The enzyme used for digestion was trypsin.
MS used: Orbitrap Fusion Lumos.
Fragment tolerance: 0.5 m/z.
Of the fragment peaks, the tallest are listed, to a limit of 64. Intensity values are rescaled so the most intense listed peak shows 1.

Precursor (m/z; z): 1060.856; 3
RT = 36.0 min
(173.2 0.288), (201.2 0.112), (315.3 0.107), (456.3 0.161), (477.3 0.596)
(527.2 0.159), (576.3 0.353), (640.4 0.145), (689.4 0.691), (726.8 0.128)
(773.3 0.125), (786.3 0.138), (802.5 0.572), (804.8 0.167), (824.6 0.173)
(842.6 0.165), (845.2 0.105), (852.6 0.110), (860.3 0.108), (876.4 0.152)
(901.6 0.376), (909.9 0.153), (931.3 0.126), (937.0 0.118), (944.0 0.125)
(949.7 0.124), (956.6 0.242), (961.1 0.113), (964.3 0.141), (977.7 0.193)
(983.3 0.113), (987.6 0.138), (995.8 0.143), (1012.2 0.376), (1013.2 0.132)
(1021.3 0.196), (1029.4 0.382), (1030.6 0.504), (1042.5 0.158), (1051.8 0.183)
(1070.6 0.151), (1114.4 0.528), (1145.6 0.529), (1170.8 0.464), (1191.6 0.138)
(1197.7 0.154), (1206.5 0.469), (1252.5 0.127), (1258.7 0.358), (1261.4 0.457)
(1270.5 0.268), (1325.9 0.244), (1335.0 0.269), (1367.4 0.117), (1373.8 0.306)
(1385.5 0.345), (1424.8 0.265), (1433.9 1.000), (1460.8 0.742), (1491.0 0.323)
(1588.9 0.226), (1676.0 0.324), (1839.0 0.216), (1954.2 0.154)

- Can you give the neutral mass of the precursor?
  From (m/z − 1.00728) × 3 we get 3179.546 Da.

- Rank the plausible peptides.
  TVNPTEQALSDADYSKSDIDEVILVGGSTR
How sure: firm

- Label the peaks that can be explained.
  b2: 201.2
b3: 315.3
y5: 477.3
y6: 576.3
y7: 689.4
y8: 802.5
y23³⁺: 804.8
y9: 901.6
y18²⁺: 977.7
y10: 1030.6
y20²⁺: 1070.6
y21²⁺: 1114.4
y11: 1145.6
y22²⁺: 1170.8
y23²⁺: 1206.5
y12: 1258.7
y24²⁺: 1270.5
y25-H2O²⁺: 1325.9
y25²⁺: 1335.0
y13: 1373.8
y26²⁺: 1385.5
y27-H2O²⁺: 1424.8
y27²⁺: 1433.9
y14: 1460.8
y28²⁺: 1491.0
y15: 1588.9
y16: 1676.0
y17: 1839.0

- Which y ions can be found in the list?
  y5, y6, y7, y8, y9, y10, y11, y12, y13, y14, y15, y16, y17, y18, y20, y21, y22, y23, y24, y25, y26, y27 and y28.

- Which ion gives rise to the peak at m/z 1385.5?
  mz=1385.5; ion=y26²⁺; description=the last 26 residues (TEQALSDADYSKSDIDEVILVGGSTR), charge 2+

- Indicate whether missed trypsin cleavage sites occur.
  Count: 1. Location: after K16.